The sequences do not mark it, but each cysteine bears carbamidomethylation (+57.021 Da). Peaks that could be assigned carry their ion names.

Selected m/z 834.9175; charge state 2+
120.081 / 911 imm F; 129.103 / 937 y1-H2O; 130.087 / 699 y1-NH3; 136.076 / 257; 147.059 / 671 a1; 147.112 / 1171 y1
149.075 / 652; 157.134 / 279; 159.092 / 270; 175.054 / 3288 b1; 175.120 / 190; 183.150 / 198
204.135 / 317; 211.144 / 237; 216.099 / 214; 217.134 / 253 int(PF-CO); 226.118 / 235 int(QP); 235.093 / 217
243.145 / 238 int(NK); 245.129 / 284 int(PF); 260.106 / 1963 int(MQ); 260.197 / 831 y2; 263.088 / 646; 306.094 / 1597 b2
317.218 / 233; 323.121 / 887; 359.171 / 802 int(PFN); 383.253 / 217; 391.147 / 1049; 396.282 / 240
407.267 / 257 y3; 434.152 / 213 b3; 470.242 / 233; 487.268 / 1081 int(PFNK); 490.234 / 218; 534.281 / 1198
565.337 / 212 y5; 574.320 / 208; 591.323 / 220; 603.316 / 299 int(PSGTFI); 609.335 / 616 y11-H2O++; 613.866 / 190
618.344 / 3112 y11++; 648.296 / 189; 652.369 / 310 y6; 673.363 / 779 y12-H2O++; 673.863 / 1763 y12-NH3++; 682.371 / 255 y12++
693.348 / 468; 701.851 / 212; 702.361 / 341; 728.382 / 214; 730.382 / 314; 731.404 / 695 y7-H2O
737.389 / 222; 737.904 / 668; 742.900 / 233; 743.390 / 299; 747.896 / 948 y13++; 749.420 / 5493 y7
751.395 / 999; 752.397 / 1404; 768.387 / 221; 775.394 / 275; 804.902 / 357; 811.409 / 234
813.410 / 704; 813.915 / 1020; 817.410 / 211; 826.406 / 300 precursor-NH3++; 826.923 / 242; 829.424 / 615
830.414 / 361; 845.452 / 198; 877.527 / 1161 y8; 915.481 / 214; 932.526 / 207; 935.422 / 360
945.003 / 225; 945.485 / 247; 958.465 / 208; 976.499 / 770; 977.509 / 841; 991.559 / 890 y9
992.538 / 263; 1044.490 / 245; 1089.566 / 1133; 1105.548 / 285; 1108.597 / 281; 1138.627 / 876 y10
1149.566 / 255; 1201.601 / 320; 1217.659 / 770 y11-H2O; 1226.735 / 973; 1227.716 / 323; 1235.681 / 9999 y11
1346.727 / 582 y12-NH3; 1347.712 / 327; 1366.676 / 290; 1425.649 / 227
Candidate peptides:
* [Carbamyl]-MMQPFNKPSGTFIK: 0.99
Precursor error: +2.4 ppm; Intensity explained: 63%; Organism: Homo sapiens; Observed mass: 1667.820 Da

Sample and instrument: Sample from Homo sapiens. Sample conditions: strain: U2OS; treatment: untreated; time: 0 h; extract: His10-SUMO-2 conjugate purification (denaturing). Protein digestion was performed with trypsin. The fragmentation method was HCD.